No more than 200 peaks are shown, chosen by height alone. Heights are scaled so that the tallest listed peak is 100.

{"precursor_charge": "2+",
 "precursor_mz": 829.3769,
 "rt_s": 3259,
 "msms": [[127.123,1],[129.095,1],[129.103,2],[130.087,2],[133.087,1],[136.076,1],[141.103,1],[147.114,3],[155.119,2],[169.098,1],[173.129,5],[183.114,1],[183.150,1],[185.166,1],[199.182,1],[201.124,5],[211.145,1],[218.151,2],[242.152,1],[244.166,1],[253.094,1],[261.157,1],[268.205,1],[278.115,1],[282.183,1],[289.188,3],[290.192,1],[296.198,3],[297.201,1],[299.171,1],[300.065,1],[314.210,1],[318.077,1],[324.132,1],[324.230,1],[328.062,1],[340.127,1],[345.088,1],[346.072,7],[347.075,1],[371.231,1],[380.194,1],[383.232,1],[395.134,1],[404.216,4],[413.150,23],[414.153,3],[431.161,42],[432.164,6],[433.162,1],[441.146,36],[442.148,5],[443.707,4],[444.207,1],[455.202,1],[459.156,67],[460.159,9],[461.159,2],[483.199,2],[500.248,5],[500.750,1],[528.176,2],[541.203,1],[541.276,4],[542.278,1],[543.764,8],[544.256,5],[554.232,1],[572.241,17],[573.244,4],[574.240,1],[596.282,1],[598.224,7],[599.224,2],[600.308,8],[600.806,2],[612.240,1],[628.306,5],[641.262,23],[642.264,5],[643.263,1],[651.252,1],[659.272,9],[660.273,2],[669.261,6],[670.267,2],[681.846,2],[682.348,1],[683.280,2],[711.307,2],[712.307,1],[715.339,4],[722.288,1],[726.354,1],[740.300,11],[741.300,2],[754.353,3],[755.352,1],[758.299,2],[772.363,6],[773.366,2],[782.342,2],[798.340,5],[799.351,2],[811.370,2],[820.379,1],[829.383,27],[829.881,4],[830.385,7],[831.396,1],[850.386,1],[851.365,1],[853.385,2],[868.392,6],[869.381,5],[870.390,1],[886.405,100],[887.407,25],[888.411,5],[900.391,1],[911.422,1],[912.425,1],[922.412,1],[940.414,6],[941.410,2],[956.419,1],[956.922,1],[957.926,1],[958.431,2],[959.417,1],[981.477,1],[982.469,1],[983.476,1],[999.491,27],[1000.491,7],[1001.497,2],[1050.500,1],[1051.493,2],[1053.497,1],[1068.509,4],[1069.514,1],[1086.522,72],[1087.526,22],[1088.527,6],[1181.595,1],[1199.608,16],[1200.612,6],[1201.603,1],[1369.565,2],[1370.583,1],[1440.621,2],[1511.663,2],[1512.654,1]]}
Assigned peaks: y1 = 147.11, y2 = 218.15, y3 = 289.19, y4 = 404.22, y5 = 541.28, y6 = 628.31, y7 = 715.34, y10^2 = 443.71, y11 = 999.49, y11^2 = 500.25, y12 = 1086.52, y12^2 = 543.76, y13 = 1199.61, y13^2 = 600.31, b3 = 346.07, b4 = 459.16, b5 = 572.24, b6 = 659.27, b7 = 772.36, b9 = 886.41, b14 = 1369.57, b15 = 1440.62, b16 = 1511.66, y1-18 = 129.10, y1-17 = 130.09, y2-17 = 201.12, y10-17 = 869.38, y11-18 = 981.48, y12-18 = 1068.51, y13-18 = 1181.60, b3-18 = 328.06, b4-18 = 441.15, b5-18 = 554.23, b6-18 = 641.26, b7-18 = 754.35, b8-18 = 811.37, b9-18 = 868.39, a3 = 318.08, a4 = 431.16, precursor-18^2 = 820.38, precursor^2 = 829.38, int HD = 253.09, int SII-18 = 296.20, int SII = 314.21, int HDA = 324.13, int SHD = 340.13, int ISIG = 371.23, y3+i = 290.19, int SII-18+i = 297.20, b3+i = 347.08, a4+i = 432.16, b4-18+i = 442.15, y10^2+i = 444.21, b4+i = 460.16, b4+2i = 461.16, y11^2+i = 500.75, y5+i = 542.28, b5+i = 573.24, y13^2+i = 600.81, b6-18+i = 642.26, b6-18+2i = 643.26, b6+i = 660.27, b7-18+i = 755.35, b7+i = 773.37, precursor^2+i = 829.88, precursor^2+2i = 830.39, y10-17+i = 870.39, b9+i = 887.41, b9+2i = 888.41, y11+i = 1000.49, y11+2i = 1001.50, y12-18+i = 1069.51, y12+i = 1087.53, y12+2i = 1088.53, y13+i = 1200.61
Sequence: C(pyrocam)DSIISIGGGSSHDAAK (70%)
Neutral mass: 1656.739 Da

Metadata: Enzymatic digestion was performed using trypsin. Instrument used: Q Exactive. Fragmentation used: HCD.